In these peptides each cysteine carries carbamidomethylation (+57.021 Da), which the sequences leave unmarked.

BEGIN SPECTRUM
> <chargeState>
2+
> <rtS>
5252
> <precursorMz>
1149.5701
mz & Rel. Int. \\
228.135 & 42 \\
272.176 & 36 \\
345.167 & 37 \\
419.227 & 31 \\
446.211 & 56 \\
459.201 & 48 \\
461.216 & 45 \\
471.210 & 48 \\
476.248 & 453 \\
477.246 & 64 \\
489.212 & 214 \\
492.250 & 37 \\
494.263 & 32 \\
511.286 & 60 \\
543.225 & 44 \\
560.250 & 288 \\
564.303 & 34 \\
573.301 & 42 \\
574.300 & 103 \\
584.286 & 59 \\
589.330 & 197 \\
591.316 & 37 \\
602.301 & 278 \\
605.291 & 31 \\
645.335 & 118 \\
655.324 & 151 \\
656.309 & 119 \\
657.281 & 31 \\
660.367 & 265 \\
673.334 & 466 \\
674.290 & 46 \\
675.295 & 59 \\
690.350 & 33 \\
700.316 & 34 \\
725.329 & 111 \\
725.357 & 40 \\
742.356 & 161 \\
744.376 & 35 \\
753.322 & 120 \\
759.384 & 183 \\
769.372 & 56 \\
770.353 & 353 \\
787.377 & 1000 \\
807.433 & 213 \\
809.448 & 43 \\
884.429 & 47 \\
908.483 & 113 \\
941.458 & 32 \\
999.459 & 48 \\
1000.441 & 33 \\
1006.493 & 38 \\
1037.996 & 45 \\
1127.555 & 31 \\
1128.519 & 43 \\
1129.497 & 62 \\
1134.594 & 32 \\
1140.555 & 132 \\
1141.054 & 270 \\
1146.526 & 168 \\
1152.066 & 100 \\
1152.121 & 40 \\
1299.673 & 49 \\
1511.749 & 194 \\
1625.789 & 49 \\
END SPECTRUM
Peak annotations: 787.377 -> b7, 673.334 -> b6, 476.248 -> y5, 770.353 -> b7-NH3, 602.301 -> b5, 1141.054 -> precursor-NH3^2, 660.367 -> y7, 489.212 -> b4, 807.433 -> y8, 589.330 -> y6, 1511.749 -> y14, 759.384 -> a7, 1146.526 -> b10, 655.324 -> b6-H2O, 1140.555 -> precursor-H2O^2, 656.309 -> b6-NH3, 645.335 -> a6, 908.483 -> y9, 574.300 -> a5, 1129.497 -> b10-NH3, 584.286 -> b5-H2O, 769.372 -> b7-H2O, 1299.673 -> y12, 1625.789 -> y15, 999.459 -> b9, 459.201 -> CLAN internal, 884.429 -> b8, 461.216 -> a4, 1128.519 -> b10-H2O, 228.135 -> b2, 1134.594 -> y11-H2O, 419.227 -> y4
Proposed sequence: INTCLANPDFPFTFAIGGQSK (weak); INTCIANPDFPFTFAIGGQSK (weak)
The sequence fits with Ile and with Leu.
Observed mass: 2297.126 Da

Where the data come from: Species sampled: Adineta vaga. Sample conditions: material: whole animal soluble protein extract. Cleaved with trypsin. Note that the instrument was timsTOF Pro.